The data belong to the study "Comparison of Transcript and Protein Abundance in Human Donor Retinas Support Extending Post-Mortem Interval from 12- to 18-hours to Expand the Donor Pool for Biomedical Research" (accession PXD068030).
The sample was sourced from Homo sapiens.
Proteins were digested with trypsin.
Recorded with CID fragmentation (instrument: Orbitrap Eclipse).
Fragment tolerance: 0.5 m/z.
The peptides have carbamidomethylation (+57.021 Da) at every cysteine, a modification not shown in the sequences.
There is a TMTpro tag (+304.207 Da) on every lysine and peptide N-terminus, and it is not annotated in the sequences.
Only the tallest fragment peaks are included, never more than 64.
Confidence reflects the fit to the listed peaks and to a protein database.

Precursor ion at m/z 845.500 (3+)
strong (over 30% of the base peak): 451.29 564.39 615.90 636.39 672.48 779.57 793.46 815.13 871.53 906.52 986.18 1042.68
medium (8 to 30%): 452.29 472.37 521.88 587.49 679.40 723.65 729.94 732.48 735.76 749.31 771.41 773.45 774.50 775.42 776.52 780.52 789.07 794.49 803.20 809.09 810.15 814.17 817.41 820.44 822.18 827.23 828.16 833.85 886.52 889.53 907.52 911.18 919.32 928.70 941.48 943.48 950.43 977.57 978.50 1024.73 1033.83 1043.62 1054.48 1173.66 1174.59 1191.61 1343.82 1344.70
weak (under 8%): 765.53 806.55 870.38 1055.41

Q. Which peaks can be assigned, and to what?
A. b13++ = 815.13, b7 or b17++ = 1042.68, y1 = 451.29, b10++ = 672.48, b12++ = 779.57, y4 = 793.46, b16++ = 986.18, b9++ = 615.90, y2 = 564.39, b14++ = 871.53, y5 = 906.52, y6 = 977.57, b11++ = 729.94, y3 = 679.40, b10 = 1343.82, b4 = 773.45, b8 = 1173.66, b5 = 886.52, y1 M+1 = 452.29, y4 M+1 = 794.49, y6 M+1 = 978.50, y5 M+1 = 907.52, y5-NH3 = 889.53, b6 = 943.48, b10 M+1 = 1344.70, y8 = 1191.61, b4 M+1 = 774.50, b15++ = 928.70

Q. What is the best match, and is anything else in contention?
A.
1. NQLILGVMGIDVALNDIK | high

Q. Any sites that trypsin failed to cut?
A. Missed cleavages: none.